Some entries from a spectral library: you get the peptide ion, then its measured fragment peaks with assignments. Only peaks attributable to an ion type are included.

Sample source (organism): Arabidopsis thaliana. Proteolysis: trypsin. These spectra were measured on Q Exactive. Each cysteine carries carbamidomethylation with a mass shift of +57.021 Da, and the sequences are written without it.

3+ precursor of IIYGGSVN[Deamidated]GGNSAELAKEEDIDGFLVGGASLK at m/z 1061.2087
(1991.017 0.097) y19
(1861.981 0.144) y18
(1748.905 0.281) y17
(1677.877 0.222) y16
(1549.778 0.263) y15
(1534.743 0.043) y31 2+
(1531.761 0.046) y15-H2O
(1478.219 0.663) y30 2+
(1469.214 0.133) y30-H2O 2+
(1420.734 0.133) y14
(1396.692 0.482) y29 2+
(1387.684 0.094) y29-H2O 2+
(1368.174 0.203) y28 2+
(1339.669 0.131) y27 2+
(1296.150 0.262) y26 2+
(1291.694 0.116) y13
(1246.615 1.000) y25 2+
(1237.604 0.159) y25-H2O 2+
(1189.104 0.415) y24 2+
(1180.097 0.042) y24-H2O 2+
(1176.670 0.123) y12
(1160.592 0.107) y23 2+
(1063.595 0.064) y11
(985.819 0.064) y30 3+
(948.556 0.208) y10
(839.443 0.043) y16 2+
(744.460 0.062) y8
(631.382 0.070) y7
(532.307 0.136) y6
How sure: 99%

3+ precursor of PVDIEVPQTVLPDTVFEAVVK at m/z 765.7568
(1217.684 0.262) y11
(1104.598 1.000) y10
(1078.572 0.047) b10
(1060.570 0.046) b10-H2O
(1007.544 0.121) y9
(979.518 0.120) b9
(961.504 0.184) b9-H2O
(892.523 0.091) y8
(878.462 0.083) b8
(750.409 0.039) b7
(692.403 0.094) y6
(653.354 0.479) b6
(609.342 0.037) y11 2+
(554.282 0.168) b5
(552.805 0.129) y10 2+
(545.327 0.037) y5
(425.242 0.056) b4
(416.286 0.046) y4
How sure: 99%

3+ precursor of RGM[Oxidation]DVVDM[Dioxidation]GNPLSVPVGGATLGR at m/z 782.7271
(1519.692 0.099) b14
(1491.709 0.078) a14
(1455.702 0.043) b14-CH4SO
(1420.638 0.037) b13
(1402.620 0.101) b13-H2O
(1223.723 0.078) y13
(1123.456 0.762) b10
(1106.430 0.040) b10-NH3
(1059.461 0.128) b10-CH4SO
(1049.523 0.032) b21-NH3 2+
(1013.581 0.332) y11
(1009.411 0.072) b9
(952.405 0.043) b8
(926.547 0.103) y10
(827.478 1.000) y9
(789.365 0.056) b7
(730.427 0.070) y8
(674.336 0.088) b6
(631.360 0.135) y7
(610.761 0.035) b11 2+
(562.229 0.061) b10 2+
(414.242 0.072) y9 2+
How sure: 90%

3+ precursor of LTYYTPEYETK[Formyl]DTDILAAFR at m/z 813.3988
(1570.786 0.244) y13
(1407.733 0.181) y12
(1278.676 0.485) y11
(1177.629 0.485) y10
(1021.538 1.000) y9
(1004.495 0.186) y9-NH3
(1003.529 0.140) y9-H2O
(906.507 0.482) y8
(898.955 0.129) y15 2+
(889.937 0.266) y15-H2O 2+
(868.414 0.089) b7
(850.433 0.112) y14 2+
(805.451 0.686) y7
(690.437 0.380) y6
(642.317 0.134) b5
(624.306 0.106) b5-H2O
(577.351 0.645) y5
(464.269 0.461) y4
(393.230 0.176) y3
(360.198 0.204) b3-H2O
How sure: 90%